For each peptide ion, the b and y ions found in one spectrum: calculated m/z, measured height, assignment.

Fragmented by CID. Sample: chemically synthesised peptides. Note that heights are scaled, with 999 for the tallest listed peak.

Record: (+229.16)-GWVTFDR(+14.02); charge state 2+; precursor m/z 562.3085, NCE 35
189.135 310 = y1
287.192 60 = b1
304.162 10 = y2
451.230 10 = y3
473.271 140 = b2
552.278 50 = y4
572.339 110 = b3
651.346 90 = y5
673.387 130 = b4
820.456 90 = b5
837.425 80 = y6
935.482 999 = b6

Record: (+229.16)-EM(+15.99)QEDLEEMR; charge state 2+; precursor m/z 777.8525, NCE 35
306.159 333 = y2
677.329 999 = y5
878.376 500 = b5
1249.546 333 = b8

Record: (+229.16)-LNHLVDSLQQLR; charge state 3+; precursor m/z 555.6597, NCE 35
175.119 20 = y1
288.203 50 = y2
297.682 579 = b3++
343.254 10 = b1
354.224 999 = b4++
403.758 569 = b5++
416.262 110 = y3
457.297 180 = b2
461.271 539 = b6++
479.769 10 = y8++
504.787 150 = b7++
536.311 40 = y9++
544.320 490 = y4
594.356 679 = b3
604.841 20 = y10++
625.359 130 = b9++
657.404 100 = y5
689.388 120 = b10++
707.440 60 = b4
744.436 260 = y6
745.930 150 = b11++
806.509 10 = b5
859.463 629 = y7
958.532 519 = y8
1071.616 30 = y9

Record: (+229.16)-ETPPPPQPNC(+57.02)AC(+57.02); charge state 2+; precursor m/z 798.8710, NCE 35
250.086 10 = y2
359.213 60 = b1
410.116 20 = y3
460.260 310 = b2
621.212 899 = y5
654.366 70 = b4
749.271 20 = y6
751.419 50 = b5
846.323 60 = y7
943.376 70 = y8
976.530 999 = b7
1040.429 60 = y9
1137.482 320 = y10
1187.626 30 = b9
1238.529 20 = y11
1347.656 30 = b10
1418.694 20 = b11

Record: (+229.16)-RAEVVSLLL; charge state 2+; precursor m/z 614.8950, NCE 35
245.186 30 = y2
343.213 30 = b4++
386.271 10 = b1
392.748 40 = b5++
436.264 140 = b6++
457.308 20 = b2
492.806 899 = b7++
544.370 20 = y5
549.348 999 = b8++
586.351 130 = b3
685.419 20 = b4
784.488 50 = b5
843.519 10 = y8
871.520 50 = b6
984.604 180 = b7
1097.688 20 = b8

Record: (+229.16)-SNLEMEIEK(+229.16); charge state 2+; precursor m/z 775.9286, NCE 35
317.202 120 = b1
376.276 639 = y1
431.245 300 = b2
504.268 10 = y6++
505.318 460 = y2
544.329 340 = b3
617.831 50 = y8++
618.402 739 = y3
673.372 999 = b4
747.445 380 = y4
804.412 330 = b5
878.485 939 = y5
933.455 939 = b6
1007.528 609 = y6
1046.539 490 = b7
1120.612 270 = y7
1175.582 749 = b8
1234.655 260 = y8

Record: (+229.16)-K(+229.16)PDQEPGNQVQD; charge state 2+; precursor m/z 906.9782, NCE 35
489.230 20 = y4
587.428 450 = b1
603.273 10 = y5
605.845 30 = b7++
662.867 120 = b8++
726.896 519 = b9++
757.348 679 = y7
776.430 619 = b10++
799.508 849 = b3
840.459 999 = b11++
886.390 70 = y8
927.566 90 = b4
1014.449 250 = y9
1056.609 659 = b5
1153.662 20 = b6
1210.683 40 = b7
1226.528 300 = y11
1324.726 80 = b8
1452.785 60 = b9
1551.853 40 = b10

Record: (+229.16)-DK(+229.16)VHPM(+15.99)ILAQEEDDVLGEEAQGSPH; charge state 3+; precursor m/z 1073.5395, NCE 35
345.197 92 = b1
397.183 55 = y4
401.265 19 = b3++
456.196 19 = y9++
469.795 278 = b4++
518.321 37 = b5++
525.242 55 = y5
591.839 166 = b6++
596.279 148 = y6
648.381 185 = b7++
702.455 74 = b2
704.923 500 = b8++
725.321 204 = y7
740.442 389 = b9++
741.821 37 = y14++
801.523 222 = b3
804.471 333 = b10++
854.364 130 = y8
868.992 407 = b11++
870.371 55 = y16++
911.385 777 = y9
933.513 389 = b12++
938.582 999 = b4
962.432 37 = y18++
991.027 426 = b13++
1018.974 74 = y19++
1024.469 611 = y10
1035.635 74 = b5
1048.540 870 = b14++
1098.075 777 = b15++
1123.538 333 = y11
1141.018 314 = y21++
1154.617 888 = b16++
1182.671 111 = b6
1209.547 55 = y22++
1238.565 351 = y12
1247.649 389 = b18++
1295.755 19 = b7
1312.170 462 = b19++
1347.688 278 = b20++
1353.592 222 = y13
1408.839 130 = b8
1411.718 444 = b21++
1437.711 222 = y24++
1440.229 204 = b22++
1479.876 37 = b9
1482.634 185 = y14
1483.745 647 = b23++
1532.271 37 = b24++
1607.934 19 = b10
1611.677 130 = y15
1739.735 55 = y16
1810.773 148 = y17
1923.857 74 = y18
1981.047 19 = b13